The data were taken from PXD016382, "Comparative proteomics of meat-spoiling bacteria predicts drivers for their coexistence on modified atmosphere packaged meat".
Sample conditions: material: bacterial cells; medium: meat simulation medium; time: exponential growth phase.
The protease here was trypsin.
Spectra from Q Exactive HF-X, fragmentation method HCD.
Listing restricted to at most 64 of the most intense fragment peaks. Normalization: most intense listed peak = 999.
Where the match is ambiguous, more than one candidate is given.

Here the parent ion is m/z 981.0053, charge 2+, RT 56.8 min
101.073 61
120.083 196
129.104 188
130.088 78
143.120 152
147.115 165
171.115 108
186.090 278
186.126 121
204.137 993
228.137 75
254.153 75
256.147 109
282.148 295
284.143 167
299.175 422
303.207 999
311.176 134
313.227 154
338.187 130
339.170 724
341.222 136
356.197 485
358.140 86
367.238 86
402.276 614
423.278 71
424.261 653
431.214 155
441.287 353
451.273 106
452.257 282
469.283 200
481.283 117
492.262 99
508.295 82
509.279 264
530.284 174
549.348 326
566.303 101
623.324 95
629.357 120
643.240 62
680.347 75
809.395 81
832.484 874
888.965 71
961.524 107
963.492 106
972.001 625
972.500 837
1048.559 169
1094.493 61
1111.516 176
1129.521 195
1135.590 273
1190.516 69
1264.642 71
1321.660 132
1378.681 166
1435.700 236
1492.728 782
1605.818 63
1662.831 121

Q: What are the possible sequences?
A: QGLGIGGGGESSEPWFVVGK [confident, 99%]

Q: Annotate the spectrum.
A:
m/z 101.073: a1
m/z 120.083: imm(F)
m/z 129.104: y1-H2O
m/z 130.088: y1-NH3
m/z 143.120: int. GL-CO
m/z 147.115: y1
m/z 171.115: int. GL
m/z 186.090: b2
m/z 186.126: y2-H2O
m/z 204.137: y2
m/z 228.137: int. GLG
m/z 256.147: int. PW-CO
m/z 282.148: b3-NH3
m/z 284.143: int. PW
m/z 299.175: b3
m/z 303.207: y3
m/z 338.187: b4-H2O
m/z 339.170: b4-NH3
m/z 341.222: int. GLGI
m/z 356.197: b4
m/z 402.276: y4
m/z 431.214: int. PWF
m/z 441.287: a5
m/z 451.273: b5-H2O
m/z 452.257: b5-NH3
m/z 469.283: b5
m/z 508.295: b6-H2O
m/z 509.279: b6-NH3
m/z 530.284: int. PWFV
m/z 549.348: y5
m/z 566.303: b7-NH3
m/z 623.324: b8-NH3
m/z 629.357: int. PWFVV
m/z 680.347: b9-NH3
m/z 809.395: b10-NH3
m/z 832.484: y7
m/z 961.524: y8
m/z 972.001: precursor-H2O++
m/z 972.500: precursor-NH3++
m/z 1048.559: y9
m/z 1111.516: b13-H2O
m/z 1129.521: b13
m/z 1135.590: y10
m/z 1264.642: y11
m/z 1321.660: y12
m/z 1378.681: y13
m/z 1435.700: y14
m/z 1492.728: y15
m/z 1605.818: y16
m/z 1662.831: y17